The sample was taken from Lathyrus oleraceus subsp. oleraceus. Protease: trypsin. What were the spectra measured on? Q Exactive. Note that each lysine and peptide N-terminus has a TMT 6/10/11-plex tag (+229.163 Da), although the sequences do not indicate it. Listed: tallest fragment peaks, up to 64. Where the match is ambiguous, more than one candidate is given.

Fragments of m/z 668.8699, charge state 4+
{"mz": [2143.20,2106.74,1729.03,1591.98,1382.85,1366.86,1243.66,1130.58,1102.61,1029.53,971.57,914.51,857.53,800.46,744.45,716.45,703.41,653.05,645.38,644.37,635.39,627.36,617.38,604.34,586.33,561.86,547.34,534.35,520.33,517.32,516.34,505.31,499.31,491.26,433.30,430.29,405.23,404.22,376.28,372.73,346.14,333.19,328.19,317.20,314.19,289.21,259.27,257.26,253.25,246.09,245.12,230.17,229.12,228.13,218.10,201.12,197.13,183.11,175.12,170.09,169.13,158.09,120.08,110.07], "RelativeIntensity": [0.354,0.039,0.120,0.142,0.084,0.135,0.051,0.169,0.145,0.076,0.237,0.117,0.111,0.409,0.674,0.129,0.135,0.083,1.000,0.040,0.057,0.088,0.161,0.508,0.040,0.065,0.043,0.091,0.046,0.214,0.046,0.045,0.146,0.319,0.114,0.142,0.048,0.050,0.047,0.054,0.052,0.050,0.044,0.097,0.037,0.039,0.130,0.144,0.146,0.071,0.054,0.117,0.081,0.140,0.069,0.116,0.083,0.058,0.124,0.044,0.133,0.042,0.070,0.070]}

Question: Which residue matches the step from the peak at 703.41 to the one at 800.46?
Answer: The separation is 97.05, consistent with proline (P) at residue mass 97.05.

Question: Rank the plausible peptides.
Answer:
#1 SLSQVLNMVDLLTDNPVLSAASR [0.99]

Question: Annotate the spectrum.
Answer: 158.09 = y1-NH3+; 169.13 = int(PV-CO); 175.12 = y1+; 183.11 = int(LS-H2O); 197.13 = int(PV); 201.12 = int(LS); 218.10 = int(NM-CO); 228.13 = int(QV); 229.12 = int(DL); 230.17 = intact tag; 245.12 = y2-NH3+; 246.09 = int(NM); 289.21 = a1+; 317.20 = b1+; 328.19 = int(VDL); 333.19 = y3+; 346.14 = int(MVD); 404.22 = y4+; 430.29 = b2+; 491.26 = y5+; 499.31 = b3-H2O+; 517.32 = b3+; 586.33 = y6-H2O+; 604.34 = y6+; 617.38 = a4+; 627.36 = b4-H2O+; 645.38 = b4+; 703.41 = y7+; 716.45 = a5+; 744.45 = b5+; 800.46 = y8+; 857.53 = b6+; 914.51 = y9+; 971.57 = b7+; 1029.53 = y10+; 1102.61 = b8+; 1130.58 = y11+; 1243.66 = y12+